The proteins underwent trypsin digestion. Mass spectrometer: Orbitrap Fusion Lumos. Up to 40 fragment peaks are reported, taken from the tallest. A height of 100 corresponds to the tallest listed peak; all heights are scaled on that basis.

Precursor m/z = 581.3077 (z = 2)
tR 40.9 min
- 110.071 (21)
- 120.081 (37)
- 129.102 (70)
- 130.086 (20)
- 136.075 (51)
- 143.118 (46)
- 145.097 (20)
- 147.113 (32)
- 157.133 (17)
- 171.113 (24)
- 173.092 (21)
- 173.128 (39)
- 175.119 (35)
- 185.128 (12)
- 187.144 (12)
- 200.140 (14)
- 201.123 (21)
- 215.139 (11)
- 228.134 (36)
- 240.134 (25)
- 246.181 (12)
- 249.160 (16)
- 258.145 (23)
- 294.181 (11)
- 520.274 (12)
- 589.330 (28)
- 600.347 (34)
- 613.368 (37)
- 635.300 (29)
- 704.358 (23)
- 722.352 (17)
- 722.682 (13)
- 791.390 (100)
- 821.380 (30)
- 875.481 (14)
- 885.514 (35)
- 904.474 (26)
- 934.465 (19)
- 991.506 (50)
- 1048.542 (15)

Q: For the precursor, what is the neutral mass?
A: 1160.601 Da = 2 × (m/z − 1.00728).

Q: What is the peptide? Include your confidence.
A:
- GLSLSN(+0.98)SDVIR, probability 0.99

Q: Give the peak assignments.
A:
y1: 175.119
y5: 589.330
y6: 704.358
y7: 791.390
y8: 904.474
y9: 991.506
b2: 171.113
b3: 258.145
b3-H2O: 240.134
a2: 143.118

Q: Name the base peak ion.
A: m/z 791.390 = y7; the last 7 residues (SNSDVIR), charge 1+.